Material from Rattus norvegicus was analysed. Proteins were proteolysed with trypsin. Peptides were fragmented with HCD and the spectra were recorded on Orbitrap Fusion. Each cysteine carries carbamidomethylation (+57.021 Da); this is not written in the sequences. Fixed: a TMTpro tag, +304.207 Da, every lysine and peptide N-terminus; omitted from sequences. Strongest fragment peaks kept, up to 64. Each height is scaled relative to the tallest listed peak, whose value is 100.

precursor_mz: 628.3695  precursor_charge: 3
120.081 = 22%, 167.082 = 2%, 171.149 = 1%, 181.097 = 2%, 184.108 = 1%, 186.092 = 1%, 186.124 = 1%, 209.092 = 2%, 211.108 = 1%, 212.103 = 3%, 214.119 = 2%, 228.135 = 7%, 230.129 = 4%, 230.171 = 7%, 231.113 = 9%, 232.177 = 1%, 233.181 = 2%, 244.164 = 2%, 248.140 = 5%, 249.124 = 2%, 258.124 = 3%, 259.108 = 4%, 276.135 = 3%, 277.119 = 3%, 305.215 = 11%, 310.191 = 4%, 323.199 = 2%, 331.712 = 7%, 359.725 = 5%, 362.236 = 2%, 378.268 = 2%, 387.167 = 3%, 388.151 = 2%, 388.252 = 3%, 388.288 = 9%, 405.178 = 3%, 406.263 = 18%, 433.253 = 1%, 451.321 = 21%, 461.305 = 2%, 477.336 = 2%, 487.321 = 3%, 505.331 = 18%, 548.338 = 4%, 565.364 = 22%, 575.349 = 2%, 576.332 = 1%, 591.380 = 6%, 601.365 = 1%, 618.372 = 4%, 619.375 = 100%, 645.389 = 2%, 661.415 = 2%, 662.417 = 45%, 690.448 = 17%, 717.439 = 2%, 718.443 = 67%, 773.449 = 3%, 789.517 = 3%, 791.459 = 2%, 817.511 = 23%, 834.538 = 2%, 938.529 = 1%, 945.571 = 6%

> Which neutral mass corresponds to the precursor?
In daltons, 1882.087, from (m/z − 1.00728) × 3.

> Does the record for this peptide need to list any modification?
None to report.

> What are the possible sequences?
TVNVVQFEPNK (prob. 99%)

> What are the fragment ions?
- b3, 619.38
- b4, 718.44
- y3, 662.42
- b5, 817.51
- imm. F, 120.08
- y2, 565.36
- y1, 451.32
- b1, 406.26
- b2, 505.33
- a4, 690.45
- tag ion, 305.22
- y3^2, 331.71
- int(VQ), 228.14
- b6, 945.57
- a3, 591.38
- int(QF-CO), 248.14
- y2-NH3, 548.34
- int(FE-H2O), 259.11
- int(QF), 276.14
- y4-H2O, 773.45
- int(QFE-H2O), 387.17
- int(FE), 277.12
- a5, 789.52
- int(PN), 212.10
- int(QFE), 405.18
- b2-H2O, 487.32
- int(FE-CO), 249.12
- int(VN), 214.12
- a2, 477.34
- y3-NH3^2, 323.20
- y4, 791.46
- y3-NH3, 645.39
- a1, 378.27
- int(PN-CO), 184.11
- y5, 938.53
- int(VN-CO), 186.12
- b3-H2O, 601.37

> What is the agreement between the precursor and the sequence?
Calc. m/z 628.3676, error +3.0 ppm.

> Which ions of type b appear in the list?
b1, b2, b3, b4, b5 and b6.